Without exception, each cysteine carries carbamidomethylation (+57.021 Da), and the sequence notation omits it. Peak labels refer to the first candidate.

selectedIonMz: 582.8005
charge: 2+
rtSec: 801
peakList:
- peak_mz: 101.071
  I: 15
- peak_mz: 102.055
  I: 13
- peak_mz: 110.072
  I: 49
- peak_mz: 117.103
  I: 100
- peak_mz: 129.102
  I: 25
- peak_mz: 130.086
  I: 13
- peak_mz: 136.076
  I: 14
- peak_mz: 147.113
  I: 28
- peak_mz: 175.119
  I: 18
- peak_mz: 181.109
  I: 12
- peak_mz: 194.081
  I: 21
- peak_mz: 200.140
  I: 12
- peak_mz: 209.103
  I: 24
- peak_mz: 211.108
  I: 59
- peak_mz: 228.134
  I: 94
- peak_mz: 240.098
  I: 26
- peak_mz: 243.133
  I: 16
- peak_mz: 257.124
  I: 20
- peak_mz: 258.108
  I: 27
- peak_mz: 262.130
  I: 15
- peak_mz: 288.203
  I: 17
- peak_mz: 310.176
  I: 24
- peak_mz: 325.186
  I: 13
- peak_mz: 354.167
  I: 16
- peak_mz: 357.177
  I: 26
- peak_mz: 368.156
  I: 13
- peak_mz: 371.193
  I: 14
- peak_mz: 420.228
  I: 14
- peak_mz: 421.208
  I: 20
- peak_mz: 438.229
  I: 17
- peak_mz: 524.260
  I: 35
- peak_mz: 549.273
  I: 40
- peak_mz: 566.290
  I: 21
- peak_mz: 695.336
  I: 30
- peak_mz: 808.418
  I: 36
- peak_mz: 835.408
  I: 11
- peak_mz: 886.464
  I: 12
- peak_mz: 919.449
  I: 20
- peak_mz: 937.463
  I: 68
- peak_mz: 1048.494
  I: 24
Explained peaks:
ion	m/z
y1 +K	147.113
y2 +Y	310.176
y4 +QQ	566.290
y5 +E	695.336
y6 +L	808.418
y7 +E	937.463
b2 +VQ	228.134
b3 +E	357.177
y1-H2O	129.102
y1-NH3	130.086
y3-NH3	421.208
y7-H2O	919.449
y8-NH3	1048.494
y8-H2O++	524.260
b2-NH3	211.108
a2	200.140
internal QE-H2O	240.098
internal EL	243.133
internal QQ	257.124
internal QE	258.108
internal QEL	371.193
imm(Q)	101.071
imm(E)	102.055
imm(Y)	136.076
Best candidate: VQELEQQYK
Assignment confidence: 0.99
Could also be: -
Mods: none
Theoretical neutral mass: 1163.5823 Da
Explained intensity: 63%
Cleavages seen: 6 of 8
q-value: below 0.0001
Precursor neutral mass: 1163.586 Da
Order taken from the database: V1-Q2

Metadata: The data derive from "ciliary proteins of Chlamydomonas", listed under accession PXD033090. Origin (species): Chlamydomonas reinhardtii. Conditions of this sample: strain: 21gr (CC-1690, mt+); genotype: wild type; material: cilia. Peptides were generated by digestion with trypsin. Note that the data were acquired on Q Exactive HF with HCD fragmentation.